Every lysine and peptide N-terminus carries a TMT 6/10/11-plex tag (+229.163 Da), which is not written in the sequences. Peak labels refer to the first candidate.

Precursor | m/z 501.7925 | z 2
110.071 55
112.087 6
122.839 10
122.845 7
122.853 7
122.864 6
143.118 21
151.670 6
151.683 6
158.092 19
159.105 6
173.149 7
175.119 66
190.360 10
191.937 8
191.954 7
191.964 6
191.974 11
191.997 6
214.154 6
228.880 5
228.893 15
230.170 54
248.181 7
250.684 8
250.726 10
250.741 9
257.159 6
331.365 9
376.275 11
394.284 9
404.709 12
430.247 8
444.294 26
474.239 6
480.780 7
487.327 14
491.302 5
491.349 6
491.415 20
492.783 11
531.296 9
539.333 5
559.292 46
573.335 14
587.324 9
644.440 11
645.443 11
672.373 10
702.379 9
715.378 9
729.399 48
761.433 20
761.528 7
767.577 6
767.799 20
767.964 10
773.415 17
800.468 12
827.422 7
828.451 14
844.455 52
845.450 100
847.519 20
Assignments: 175.119 y1 | 230.170 intact tag | 729.399 b5 | 559.292 b3 | 444.294 y4 | 158.092 y1-NH3 | 573.335 y5 | 492.783 p-H2O^2 | 672.373 b4 | 702.379 y6 | 531.296 a3 | 430.247 b2 | 112.087 imm R-NH3 | 257.159 y2-NH3
Leading candidate: AEEIGVR
Match confidence: near certain
Mods: only the fixed ones
Chemical formula: C40[13C]4H76N11[15N]O14
Explained intensity: 33%
Bonds covered: 6 of 6
Protein match: Bifunctional protein FolD (folD, A0AAX0K2M0)
Position in protein: 56-62
Organism: Lacticaseibacillus rhamnosus
Neutral mass: 1001.570 Da

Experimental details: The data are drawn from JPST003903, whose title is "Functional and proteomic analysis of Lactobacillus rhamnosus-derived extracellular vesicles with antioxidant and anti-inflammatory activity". Species of origin: Lacticaseibacillus rhamnosus. The study compares the proteomes of naturally secreted extracellular vesicles (EVs) and artificially generated cell-derived vesicles (CDVs) from a water kefir isolate of Lactobacillus rhamnosus. The vesicle types were also compared in antioxidant and anti-inflammatory cell assays. Six samples were TMT 6-plex labelled and pooled into one LC-MS/MS run. Experimental condition: strain: BS-Pro-8 (KCTC 15876BP); material: bacterial vesicles (extracellular vesicles and cell-derived vesicles, pooled); method: TMT 6-plex, nano-LC C18, Orbitrap Exploris 480; tmt channels: extracellular vesicles and cell-derived vesicles. The digesting enzyme was trypsin. Fragmentation | HCD.